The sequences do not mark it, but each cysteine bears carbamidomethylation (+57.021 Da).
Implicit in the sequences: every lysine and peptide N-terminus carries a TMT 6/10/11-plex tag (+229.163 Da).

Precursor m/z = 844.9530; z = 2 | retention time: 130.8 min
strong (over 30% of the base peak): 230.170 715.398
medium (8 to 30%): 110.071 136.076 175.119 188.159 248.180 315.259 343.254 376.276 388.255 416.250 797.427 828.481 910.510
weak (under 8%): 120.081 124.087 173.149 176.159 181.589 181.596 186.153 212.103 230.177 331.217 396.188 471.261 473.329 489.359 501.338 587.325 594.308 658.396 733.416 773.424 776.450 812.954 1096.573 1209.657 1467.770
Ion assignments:
mz,ion
175.12,y1
416.25,b1
715.40,b4
828.48,b5
797.43,y7-64
910.51,y8-64
1096.57,y10-64
1209.66,y11-64
388.26,a1
501.34,a2
812.95,parent-64^2
230.17,tag ion
Possible peptides:
#1 WIADLPSM[+15.9949]QLNR 90%
Chemical formula: C72[13C]4H122N19[15N]O21S
Mass error: -0.2 ppm
Bond coverage: 4 of 11
Observed mass: 1687.891 Da
Residues the ladder does not order: I2-D4, P6-N11

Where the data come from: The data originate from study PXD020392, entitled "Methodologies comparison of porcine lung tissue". organism=Sus scrofa domesticus. The sample: material: lung tissue; tmt mix: control and hydrogen sulfide inhalation lung samples; fraction: fraction 4. The proteins underwent trypsin digestion. MS instrument: Orbitrap Fusion Lumos | fragmentation: HCD.